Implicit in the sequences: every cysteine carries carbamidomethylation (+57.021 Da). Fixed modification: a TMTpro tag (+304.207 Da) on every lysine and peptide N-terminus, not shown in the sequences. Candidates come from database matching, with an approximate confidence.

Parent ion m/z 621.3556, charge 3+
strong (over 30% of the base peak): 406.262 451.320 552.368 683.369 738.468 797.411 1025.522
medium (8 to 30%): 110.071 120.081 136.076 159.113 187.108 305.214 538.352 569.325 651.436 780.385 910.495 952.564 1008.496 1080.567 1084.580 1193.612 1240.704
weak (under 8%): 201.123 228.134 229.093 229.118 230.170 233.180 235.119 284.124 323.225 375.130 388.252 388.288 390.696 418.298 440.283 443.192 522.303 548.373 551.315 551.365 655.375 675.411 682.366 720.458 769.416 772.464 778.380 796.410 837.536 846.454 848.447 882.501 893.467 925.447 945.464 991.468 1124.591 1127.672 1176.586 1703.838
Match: TYNNLDVSVTK - 99%
PTMs: only the fixed ones | Molecular formula: C70[13C]14H138N16[15N]4O26 | Intensity explained: 77% | Bond coverage: 10 of 10 | Source protein: 5'-AMP-activated protein kinase subunit gamma-1 (Prkag1, P80385) | Observed mass: 1861.045 Da | Order not fixed by the main ion series: none
Labelled peaks: 797.411 is b(4), 552.368 is y(2), 1025.522 is b(6), 683.369 is b(3), 451.320 is y(1), 738.468 is y(4), 406.262 is b(1), 569.325 is b(2), 651.436 is y(3), 910.495 is b(5), 1008.496 is b(6)-NH3, 136.076 is Imm-Y, 1193.612 is b(8)-H2O, 780.385 is b(4)-NH3, 305.214 is tag ion, 159.113 is int VS-CO, 187.108 is int VS, 952.564 is y(6), 837.536 is y(5), 769.416 is a(4), 720.458 is y(4)-H2O, 229.093 is int NN, 893.467 is b(5)-NH3, 882.501 is a(5), 228.134 is int NL, 229.118 is int LD, 655.375 is a(3), 201.123 is int VT, 1124.591 is b(7), 551.315 is b(2)-H2O

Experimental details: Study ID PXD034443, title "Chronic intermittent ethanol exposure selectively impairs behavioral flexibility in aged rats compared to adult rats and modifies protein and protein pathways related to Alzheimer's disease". Species: Rattus norvegicus. Recorded for this sample: material: hippocampus; time: aged (70 weeks old at start); tmt mix: ethanol gavage and water gavage rats; fraction: 4. Proteins were cut into peptides with trypsin. Tandem mass spectra were obtained on Q Exactive HF.